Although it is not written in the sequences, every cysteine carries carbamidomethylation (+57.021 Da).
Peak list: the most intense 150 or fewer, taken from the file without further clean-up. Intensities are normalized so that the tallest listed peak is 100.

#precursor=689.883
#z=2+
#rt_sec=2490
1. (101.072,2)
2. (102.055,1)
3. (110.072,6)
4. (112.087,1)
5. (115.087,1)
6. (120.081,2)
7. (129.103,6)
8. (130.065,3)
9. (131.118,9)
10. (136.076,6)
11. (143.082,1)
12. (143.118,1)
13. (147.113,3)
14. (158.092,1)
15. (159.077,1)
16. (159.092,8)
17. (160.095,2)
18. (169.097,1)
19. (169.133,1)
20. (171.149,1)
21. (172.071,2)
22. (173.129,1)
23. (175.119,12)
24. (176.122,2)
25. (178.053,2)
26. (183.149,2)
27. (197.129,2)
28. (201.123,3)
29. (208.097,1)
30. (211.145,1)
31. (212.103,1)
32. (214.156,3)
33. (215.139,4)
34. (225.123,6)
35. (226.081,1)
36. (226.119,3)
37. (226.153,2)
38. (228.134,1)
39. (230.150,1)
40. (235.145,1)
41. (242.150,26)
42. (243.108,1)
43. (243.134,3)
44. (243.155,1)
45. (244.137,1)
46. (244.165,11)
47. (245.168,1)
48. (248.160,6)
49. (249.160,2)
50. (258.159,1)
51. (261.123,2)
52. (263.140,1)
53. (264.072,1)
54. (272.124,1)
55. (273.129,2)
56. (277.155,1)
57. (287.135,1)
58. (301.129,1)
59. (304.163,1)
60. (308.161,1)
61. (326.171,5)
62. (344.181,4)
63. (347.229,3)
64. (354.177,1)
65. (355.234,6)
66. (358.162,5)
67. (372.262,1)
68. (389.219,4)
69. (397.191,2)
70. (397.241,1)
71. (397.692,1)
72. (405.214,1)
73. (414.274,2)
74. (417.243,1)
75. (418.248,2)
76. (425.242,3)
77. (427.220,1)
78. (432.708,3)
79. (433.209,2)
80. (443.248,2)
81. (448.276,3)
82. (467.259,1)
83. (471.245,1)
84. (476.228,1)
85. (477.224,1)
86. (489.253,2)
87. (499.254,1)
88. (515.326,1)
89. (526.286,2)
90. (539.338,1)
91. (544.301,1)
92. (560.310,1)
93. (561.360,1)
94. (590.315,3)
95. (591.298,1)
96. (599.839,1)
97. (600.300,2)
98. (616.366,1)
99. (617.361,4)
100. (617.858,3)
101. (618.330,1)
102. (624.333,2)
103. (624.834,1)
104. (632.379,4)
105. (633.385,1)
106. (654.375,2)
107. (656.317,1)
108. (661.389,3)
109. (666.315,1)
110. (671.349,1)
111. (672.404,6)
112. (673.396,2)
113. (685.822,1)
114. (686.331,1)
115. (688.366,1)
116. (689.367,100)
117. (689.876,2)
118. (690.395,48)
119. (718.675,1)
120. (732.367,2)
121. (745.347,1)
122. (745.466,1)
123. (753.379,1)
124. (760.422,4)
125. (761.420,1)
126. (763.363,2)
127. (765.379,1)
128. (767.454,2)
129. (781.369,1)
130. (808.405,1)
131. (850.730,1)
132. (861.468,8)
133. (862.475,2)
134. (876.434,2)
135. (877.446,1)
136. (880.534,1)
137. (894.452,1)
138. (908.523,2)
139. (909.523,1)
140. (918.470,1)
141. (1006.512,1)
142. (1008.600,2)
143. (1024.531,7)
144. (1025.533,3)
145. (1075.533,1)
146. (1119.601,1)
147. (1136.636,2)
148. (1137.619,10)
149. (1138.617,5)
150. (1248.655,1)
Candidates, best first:
1) IQLYTSGTTGLPK (confidence 99%)
PTMs: none
Theoretical neutral mass: 1377.7504 Da
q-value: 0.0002
From protein: Long-chain-fatty-acid CoA ligase (FRAAL3087, Q0RL74)
Taxon: Frankia alni
Measured neutral mass: 1377.751 Da
Order not fixed by the main ion series: I1-Q2, G10-L11
Identified fragments:
- b2, 242.150
- y2, 244.165
- y11, 1137.619
- y9, 861.468
- y10, 1024.531
- imm(Y), 136.076
- y1-H2O, 129.103
- b2-NH3, 225.123
- b3, 355.234
- y11 iso1, 1138.617
- y8, 760.422
- y10 iso1, 1025.533
- y1, 147.113
- a2, 214.156
- y7, 673.396
- y9 iso1, 862.475
- imm(Q), 101.072
- y2-H2O, 226.153
- y4, 414.274
- y12-H2O 2+, 624.333
- QLY internal, 405.214
- y11-H2O, 1119.601
- y12-H2O 2+ iso1, 624.834
- b2 iso1, 243.155
- y8 iso1, 761.420
- y11-H2O 2+, 560.310
- y4-NH3, 397.241
- y2 iso1, 245.168
- y10-H2O, 1006.512
- y6, 616.366
- y12-NH3, 1248.655

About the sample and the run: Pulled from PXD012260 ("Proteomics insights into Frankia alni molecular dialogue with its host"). The sample originates from Frankia alni ACN14a. Sample details: strain: ACN14a. Proteins were digested with trypsin. MS used: Q Exactive.